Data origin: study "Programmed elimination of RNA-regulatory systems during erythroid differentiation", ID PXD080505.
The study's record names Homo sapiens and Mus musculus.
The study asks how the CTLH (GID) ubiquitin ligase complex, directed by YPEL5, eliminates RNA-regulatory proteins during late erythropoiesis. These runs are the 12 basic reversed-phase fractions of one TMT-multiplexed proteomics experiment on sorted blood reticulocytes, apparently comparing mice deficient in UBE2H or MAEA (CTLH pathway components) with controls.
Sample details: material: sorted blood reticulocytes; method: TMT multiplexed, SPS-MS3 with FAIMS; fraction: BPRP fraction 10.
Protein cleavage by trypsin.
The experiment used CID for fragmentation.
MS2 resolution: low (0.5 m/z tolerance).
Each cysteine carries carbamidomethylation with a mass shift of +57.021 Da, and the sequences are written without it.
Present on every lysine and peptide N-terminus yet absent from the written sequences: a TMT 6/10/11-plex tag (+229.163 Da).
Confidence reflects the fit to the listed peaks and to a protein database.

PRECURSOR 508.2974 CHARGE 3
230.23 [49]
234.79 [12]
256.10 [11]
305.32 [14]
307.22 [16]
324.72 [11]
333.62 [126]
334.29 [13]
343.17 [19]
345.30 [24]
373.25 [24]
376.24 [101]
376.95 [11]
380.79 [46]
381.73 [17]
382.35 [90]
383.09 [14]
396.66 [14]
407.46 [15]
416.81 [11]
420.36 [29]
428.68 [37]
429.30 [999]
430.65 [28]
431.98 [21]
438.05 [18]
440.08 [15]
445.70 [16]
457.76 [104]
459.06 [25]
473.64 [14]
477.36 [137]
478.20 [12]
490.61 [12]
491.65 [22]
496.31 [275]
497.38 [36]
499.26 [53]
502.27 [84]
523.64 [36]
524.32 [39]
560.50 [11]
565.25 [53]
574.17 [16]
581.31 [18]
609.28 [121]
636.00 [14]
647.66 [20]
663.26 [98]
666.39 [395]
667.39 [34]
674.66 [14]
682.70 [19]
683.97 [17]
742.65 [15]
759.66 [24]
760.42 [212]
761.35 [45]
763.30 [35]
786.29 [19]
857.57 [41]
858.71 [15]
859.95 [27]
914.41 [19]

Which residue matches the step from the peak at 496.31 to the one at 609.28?
Measured gap 112.97 versus residue mass 113.08: a match to leucine or isoleucine (L/I).

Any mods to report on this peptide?
No, none to report.

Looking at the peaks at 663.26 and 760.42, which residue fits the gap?
The peaks are 97.16 apart, matching proline (P) with residue mass 97.05.

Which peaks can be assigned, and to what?
333.62 b4(2+); 373.25 b5-18(2+); 376.24 y1; 380.79 y4(2+); 382.35 b5(2+); 420.36 y5-18(2+); 429.30 y5(2+); 430.65 b6(2+); 457.76 y6(2+); 477.36 y2; 478.20 y2+i; 496.31 b2; 497.38 b2+i; 502.27 precursor-18(3+); 609.28 b3; 663.26 y3; 666.39 b4; 667.39 b4+i; 760.42 y4; 761.35 y4+i; 763.30 b5; 857.57 y5; 858.71 y5+i

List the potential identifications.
{"EHLGPPWTK": "99%"}

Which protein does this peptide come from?
Mixed lineage kinase domain-like protein (Mlkl, Q9D2Y4, Mus musculus), residues 189 to 197.

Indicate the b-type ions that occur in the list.
b2, b3, b4, b5 and b6.